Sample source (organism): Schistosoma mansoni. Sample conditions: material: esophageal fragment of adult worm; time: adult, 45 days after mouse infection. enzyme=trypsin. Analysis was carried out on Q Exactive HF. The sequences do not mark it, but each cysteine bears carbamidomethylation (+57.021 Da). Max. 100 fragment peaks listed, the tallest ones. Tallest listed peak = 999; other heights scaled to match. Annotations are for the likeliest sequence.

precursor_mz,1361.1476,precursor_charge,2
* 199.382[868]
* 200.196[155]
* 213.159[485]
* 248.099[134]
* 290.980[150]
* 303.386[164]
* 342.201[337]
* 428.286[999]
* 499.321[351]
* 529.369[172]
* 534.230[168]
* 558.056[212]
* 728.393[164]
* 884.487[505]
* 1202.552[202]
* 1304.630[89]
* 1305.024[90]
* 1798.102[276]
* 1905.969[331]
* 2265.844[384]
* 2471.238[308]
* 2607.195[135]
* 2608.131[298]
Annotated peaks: 428.286 y4, 499.321 y5, 728.393 y7, 884.487 y9, 1304.630 y13, 213.159 b2, 342.201 b3
Candidate: IVEFLQEDGEVSAM[Oxidation]TGDGVNDAPALK
Posterior probability: 0.90
Other possibilities: none
Modifications: oxidation on M14 | Chemical formula: C116H185N29O44S | Calculated monoisotopic mass: 2720.2851 Da | Matched intensity: 42% | Backbone bonds with an ion: 7 of 25